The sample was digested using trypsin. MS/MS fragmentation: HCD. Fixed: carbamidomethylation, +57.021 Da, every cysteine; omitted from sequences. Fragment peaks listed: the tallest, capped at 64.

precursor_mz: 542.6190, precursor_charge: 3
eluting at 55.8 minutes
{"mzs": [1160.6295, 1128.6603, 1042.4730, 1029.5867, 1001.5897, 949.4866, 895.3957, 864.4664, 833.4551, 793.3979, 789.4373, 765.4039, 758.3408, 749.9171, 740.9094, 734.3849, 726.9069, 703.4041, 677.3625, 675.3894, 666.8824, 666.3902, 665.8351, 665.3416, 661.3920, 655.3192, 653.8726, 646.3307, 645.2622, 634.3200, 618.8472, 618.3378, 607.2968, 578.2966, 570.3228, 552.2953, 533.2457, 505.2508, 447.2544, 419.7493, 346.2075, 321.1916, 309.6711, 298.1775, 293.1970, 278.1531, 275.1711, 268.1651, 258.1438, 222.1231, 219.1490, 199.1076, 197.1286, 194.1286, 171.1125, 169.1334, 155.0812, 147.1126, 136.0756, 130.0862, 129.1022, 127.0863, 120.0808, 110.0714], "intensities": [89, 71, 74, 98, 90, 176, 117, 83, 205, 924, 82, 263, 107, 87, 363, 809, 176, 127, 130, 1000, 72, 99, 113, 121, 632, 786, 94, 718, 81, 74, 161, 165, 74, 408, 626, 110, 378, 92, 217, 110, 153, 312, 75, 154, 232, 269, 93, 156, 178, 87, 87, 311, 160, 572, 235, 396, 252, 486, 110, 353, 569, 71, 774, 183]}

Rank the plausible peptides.
DRNFLFVGVMTAQK
Estimated confidence: 99%

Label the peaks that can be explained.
[(147.1126, "y_1"), (275.1711, "y_2"), (346.2075, "y_3"), (447.2544, "y_4"), (578.2966, "y_5"), (677.3625, "y_6"), (734.3849, "y_7"), (833.4551, "y_8"), (533.2457, "b_4"), (646.3307, "b_5"), (793.3979, "b_6"), (949.4866, "b_8"), (129.1022, "y_1-H2O"), (130.0862, "y_1-NH3"), (258.1438, "y_2-NH3"), (505.2508, "a_4"), (618.3378, "a_5"), (765.4039, "a_6"), (120.0808, "imm. F")]